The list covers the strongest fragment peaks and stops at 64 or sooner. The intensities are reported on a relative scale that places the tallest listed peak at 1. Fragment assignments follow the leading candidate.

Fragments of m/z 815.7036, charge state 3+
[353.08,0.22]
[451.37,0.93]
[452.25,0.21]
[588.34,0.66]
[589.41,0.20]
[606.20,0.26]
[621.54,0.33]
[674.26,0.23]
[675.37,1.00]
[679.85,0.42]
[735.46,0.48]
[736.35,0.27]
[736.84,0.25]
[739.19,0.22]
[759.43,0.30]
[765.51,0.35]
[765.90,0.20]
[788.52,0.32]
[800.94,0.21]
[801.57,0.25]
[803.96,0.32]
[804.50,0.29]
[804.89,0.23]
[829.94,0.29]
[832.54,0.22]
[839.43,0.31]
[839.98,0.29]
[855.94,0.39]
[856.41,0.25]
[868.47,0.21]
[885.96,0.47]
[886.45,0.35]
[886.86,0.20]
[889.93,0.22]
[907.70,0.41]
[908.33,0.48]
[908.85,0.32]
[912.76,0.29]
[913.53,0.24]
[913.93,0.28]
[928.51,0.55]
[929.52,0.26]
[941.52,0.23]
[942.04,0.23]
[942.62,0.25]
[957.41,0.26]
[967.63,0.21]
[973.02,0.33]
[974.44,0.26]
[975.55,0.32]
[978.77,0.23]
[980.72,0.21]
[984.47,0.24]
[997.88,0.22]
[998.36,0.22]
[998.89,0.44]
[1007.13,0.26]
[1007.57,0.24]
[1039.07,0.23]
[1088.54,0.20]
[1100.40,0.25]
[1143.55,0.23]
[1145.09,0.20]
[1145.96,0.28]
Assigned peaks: {"y1 +K[TMTpro]": 451.37, "y2 +H": 588.34, "y3 +F": 735.46, "y8++": 674.26, "y10++ +ME": 803.96, "y12++ +HA": 908.33, "b14++": 855.94, "b16++ +FH": 997.88, "b7 or y11++": 839.43, "y1 iso1": 452.25, "y2 iso1": 589.41, "y3 iso1": 736.35}
Best match: [Acetyl]-PSQM[Oxidation]EHAMETMMFTFHK[TMTpro] (0.75); alternatively [Acetyl]-PSQMEHAMETMM[Oxidation]FTFHK[TMTpro] (0.05)
Neutral mass: 2444.089 Da

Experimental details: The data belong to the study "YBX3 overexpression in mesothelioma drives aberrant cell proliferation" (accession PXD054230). Sample source (organism): Homo sapiens. Sample conditions: material: cultured cells; mixed conditions: mesothelioma patient-derived cell lines 7T, 8T, 13T and healthy primary control cells. For digestion, trypsin was used. The mass spectrometer used was Orbitrap Fusion Lumos, with CID as the fragmentation method. Fragment tolerance: 0.5 m/z.